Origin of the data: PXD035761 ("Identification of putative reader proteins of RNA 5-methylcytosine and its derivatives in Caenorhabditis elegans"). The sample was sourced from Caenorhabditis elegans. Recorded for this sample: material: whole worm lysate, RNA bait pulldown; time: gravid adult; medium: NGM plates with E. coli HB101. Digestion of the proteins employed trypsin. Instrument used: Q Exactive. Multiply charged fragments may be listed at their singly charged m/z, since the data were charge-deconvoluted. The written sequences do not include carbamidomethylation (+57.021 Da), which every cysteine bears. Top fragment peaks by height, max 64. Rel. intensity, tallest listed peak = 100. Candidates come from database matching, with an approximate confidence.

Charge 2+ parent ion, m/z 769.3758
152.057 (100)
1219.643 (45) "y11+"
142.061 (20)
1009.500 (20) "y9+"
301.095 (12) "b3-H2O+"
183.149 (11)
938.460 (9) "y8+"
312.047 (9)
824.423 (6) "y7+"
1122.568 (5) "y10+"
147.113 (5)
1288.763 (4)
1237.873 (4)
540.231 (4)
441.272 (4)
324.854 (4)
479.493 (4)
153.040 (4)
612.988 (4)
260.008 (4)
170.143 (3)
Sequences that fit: {"ASCPLANSQYATVR": 0.90}
Molecular formula: C64H104N20O22S
Theoretical neutral mass: 1536.7355 Da
Mass error: +1.0 ppm
Backbone bonds with an ion: 5 of 13
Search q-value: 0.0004
Species: Caenorhabditis elegans
Precursor neutral mass: 1536.737 Da